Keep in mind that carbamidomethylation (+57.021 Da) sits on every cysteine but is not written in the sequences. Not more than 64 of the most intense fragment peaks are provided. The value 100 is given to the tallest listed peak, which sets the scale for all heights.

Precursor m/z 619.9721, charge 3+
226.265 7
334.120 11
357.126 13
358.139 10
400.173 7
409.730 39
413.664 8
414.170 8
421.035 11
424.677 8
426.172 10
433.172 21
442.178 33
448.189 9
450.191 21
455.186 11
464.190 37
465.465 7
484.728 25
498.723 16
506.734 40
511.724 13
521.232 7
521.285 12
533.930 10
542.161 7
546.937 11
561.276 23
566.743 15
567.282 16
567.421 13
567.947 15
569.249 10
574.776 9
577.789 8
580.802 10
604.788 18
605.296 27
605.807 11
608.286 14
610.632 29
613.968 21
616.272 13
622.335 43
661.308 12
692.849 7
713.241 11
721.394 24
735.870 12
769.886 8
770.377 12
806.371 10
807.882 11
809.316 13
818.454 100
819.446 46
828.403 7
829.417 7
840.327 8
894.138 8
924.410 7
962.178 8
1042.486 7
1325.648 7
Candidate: SATQSAEITIPVTFQAR with a calcium ion in place of two protons (+37.947 Da) (unlocalised) - 0.40 / anything else - 0.60
Assignments: y7 (818.454) | y5 (622.335) | y7²⁺ (409.730) | y6 (721.394) | parent-H2O³⁺ (613.968) | y15³⁺ (567.282) | y13²⁺ (735.870) | y4 (521.285) | b7 (713.241)

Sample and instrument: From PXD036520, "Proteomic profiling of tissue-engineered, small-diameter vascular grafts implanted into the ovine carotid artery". The sample was sourced from Ovis aries. Proteolysis: trypsin. The experiment used timsTOF Pro as its mass spectrometer.